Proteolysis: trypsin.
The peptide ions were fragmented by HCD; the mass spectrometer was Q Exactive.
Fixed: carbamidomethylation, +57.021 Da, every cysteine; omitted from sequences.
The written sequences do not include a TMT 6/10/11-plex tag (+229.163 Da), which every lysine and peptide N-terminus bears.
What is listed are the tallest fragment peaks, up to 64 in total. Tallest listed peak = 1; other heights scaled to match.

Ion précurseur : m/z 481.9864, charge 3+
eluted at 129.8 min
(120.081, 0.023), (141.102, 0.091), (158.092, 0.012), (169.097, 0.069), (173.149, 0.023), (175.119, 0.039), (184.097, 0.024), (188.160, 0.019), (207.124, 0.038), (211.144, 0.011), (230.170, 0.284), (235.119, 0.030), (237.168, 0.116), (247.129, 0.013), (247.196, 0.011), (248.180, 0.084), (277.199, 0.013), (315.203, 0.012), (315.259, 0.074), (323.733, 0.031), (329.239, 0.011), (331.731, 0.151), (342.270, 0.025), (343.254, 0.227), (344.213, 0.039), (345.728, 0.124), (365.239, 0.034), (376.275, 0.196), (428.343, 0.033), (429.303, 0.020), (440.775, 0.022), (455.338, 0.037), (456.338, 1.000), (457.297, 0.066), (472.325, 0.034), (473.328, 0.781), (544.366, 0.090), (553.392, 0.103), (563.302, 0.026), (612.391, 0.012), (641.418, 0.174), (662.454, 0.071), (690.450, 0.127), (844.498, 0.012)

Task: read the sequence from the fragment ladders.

Converting the precursor at m/z 481.9864 (3+) to neutral mass gives 1442.937 Da.

From a start of water plus a proton (19.018), the y ions read from the C-terminal end:
y1 376.275: +357.257 = K(+229.16)
y2 473.328: +97.053 = P
y3 544.366: +71.038 = A
y4 641.418: +97.052 = P
Going from the last y ion to the whole peptide (MH+): 802.53 = a gap of unknown composition

The b-ion series, read from the N-terminus, with a start of 1.007 (one proton):
b1 343.254: +342.247 = L/I with the terminal +229.16
b2 456.338: +113.084 = L/I
b3 553.392: +97.054 = P
b4 690.450: +137.058 = H

From b 690.450, y 641.418 and the neutral mass: 113.08 = L/I

The matched peptide is IIPHLPAPK, calculated mass 1442.938 Da. The masses do not tell L from I, so that choice is not read from the ladders.

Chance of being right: 99%
Peak annotations: {"456.338": "b2", "473.328": "y2", "230.170": "tag ion", "343.254": "b1", "376.275": "y1", "641.418": "y4", "690.450": "b4", "345.728": "b4^2", "237.168": "y2^2", "553.392": "b3", "141.102": "int. PA-CO", "544.366": "y3", "315.259": "a1", "662.454": "a4", "169.097": "int. PA", "207.124": "int. PH-CO", "428.343": "a2", "235.119": "int. PH", "211.144": "int. IP"}